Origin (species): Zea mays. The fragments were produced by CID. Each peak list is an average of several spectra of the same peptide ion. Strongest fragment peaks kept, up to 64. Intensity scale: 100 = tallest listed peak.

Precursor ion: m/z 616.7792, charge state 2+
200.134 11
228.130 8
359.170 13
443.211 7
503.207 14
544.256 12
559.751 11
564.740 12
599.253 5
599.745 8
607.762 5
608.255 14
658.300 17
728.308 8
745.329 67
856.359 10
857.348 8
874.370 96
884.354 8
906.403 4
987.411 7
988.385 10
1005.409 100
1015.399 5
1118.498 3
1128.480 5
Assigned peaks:
mz,ion
443.211,y3
544.256,y4
658.300,y5
745.329,y6
874.370,y7
1005.409,y8
503.207,y8++
1118.498,y9
559.751,y9++
228.130,b2
359.170,b3
728.308,y6-NH3
856.359,y7-H2O
857.348,y7-NH3
988.385,y8-NH3
200.134,a2
607.762,precursor-H2O++
608.255,precursor-NH3++
Top candidate: NLMESNTHMR (0.99)
Mods: none
Formula: C48H81N17O17S2
Theoretical neutral mass: 1231.5438 Da
Explained intensity: 89%
Backbone bonds with an ion: 7 of 9
Residues whose order the peaks leave open: H8-R10